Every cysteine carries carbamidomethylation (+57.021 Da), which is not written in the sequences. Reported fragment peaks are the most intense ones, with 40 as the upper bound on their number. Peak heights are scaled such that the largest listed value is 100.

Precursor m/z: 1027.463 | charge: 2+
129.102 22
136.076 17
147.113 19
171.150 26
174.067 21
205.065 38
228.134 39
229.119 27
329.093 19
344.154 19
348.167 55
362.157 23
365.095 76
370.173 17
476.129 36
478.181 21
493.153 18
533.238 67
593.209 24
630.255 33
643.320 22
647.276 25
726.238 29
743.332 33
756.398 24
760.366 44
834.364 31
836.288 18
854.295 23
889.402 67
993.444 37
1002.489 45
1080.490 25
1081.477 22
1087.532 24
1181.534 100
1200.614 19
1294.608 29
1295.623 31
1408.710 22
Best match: VVPGTNYNLEIQCGM[Oxidation]IDD - 0.60
Annotated peaks:
* 136.076 = imm Y
* 171.150 = a2
* 362.157 = y3
* 726.238 = y6
* 836.288 = y7-18
* 854.295 = y7
* 1087.532 = b10
* 1200.614 = b11

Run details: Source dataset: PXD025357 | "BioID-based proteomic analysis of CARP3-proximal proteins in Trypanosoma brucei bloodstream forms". The sample under study is from Trypanosoma brucei. Conditions of this sample: material: cells; time: bloodstream form. The protein sample was treated with trypsin for digestion. Instrument | Q Exactive. Charge deconvolution was applied to those fragments whose charge was readable.